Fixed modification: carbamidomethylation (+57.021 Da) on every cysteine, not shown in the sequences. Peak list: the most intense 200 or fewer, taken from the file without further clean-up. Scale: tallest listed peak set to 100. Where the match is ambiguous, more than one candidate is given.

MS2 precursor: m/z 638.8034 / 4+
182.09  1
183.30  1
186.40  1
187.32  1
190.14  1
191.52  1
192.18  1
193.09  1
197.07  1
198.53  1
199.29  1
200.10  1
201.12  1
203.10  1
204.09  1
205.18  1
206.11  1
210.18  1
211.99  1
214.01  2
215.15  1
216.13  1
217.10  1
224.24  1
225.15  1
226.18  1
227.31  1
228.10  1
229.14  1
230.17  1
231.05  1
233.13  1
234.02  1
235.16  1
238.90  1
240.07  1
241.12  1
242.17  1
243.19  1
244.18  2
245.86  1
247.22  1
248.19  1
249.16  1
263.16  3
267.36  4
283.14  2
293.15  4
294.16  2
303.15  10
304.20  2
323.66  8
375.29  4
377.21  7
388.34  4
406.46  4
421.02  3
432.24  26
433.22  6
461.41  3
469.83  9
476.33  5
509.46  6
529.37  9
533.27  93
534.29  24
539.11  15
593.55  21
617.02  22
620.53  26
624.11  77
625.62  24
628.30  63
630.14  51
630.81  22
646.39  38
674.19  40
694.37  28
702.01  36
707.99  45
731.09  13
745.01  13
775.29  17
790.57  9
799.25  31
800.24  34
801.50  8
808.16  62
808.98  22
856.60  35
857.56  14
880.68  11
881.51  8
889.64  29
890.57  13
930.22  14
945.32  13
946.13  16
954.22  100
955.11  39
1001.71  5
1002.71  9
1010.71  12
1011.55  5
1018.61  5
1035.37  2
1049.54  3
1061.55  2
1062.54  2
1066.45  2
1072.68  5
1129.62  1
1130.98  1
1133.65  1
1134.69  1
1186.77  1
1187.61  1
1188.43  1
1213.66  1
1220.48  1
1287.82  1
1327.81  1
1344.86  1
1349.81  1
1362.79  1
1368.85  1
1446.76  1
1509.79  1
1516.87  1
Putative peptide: HQEGEIFDTEK[Carbamyl]EKYEITEQR (60%); HQEGEIFDTEKEK[Carbamyl]YEITEQR (25%); something unlisted (15%)
Precursor neutral mass: 2551.184 Da
Fragment assignments (first sequence):
| m/z | ion |
|---|---|
| 267.36 | y4^2 |
| 303.15 | y2 |
| 323.66 | y5^2 |
| 377.21 | b3-H2O |
| 388.34 | y6^2 |
| 432.24 | y3 |
| 433.22 | y3 iso1 |
| 469.83 | y7^2 or b8-H2O^2 |
| 529.37 | b9^2 |
| 533.27 | y4 |
| 534.29 | y4 iso1 |
| 539.11 | b13^3 |
| 593.55 | b14^3 or b10^2 |
| 620.53 | y14^3 |
| 646.39 | y5 |
| 674.19 | b16^3 |
| 694.37 | b6 |
| 707.99 | b17^3 |
| 775.29 | y6 |
| 799.25 | y12^2 |
| 808.16 | b13^2 |
| 856.60 | y13^2 |
| 880.68 | b14-H2O^2 |
| 889.64 | b14^2 |
| 930.22 | y14^2 |
| 954.22 | b15^2 |
| 1001.71 | b16-H2O^2 |
| 1010.71 | b16^2 |
| 1049.54 | y8-NH3 |

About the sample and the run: Species in the dataset: Homo sapiens and Mus musculus. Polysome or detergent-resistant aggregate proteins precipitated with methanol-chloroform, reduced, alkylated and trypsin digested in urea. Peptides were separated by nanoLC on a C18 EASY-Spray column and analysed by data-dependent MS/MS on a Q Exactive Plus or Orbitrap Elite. The sample: method: CID, ion trap MS/MS peak list (MaxQuant). The sample was digested using trypsin. Expect fragment mass errors of up to 0.5 m/z.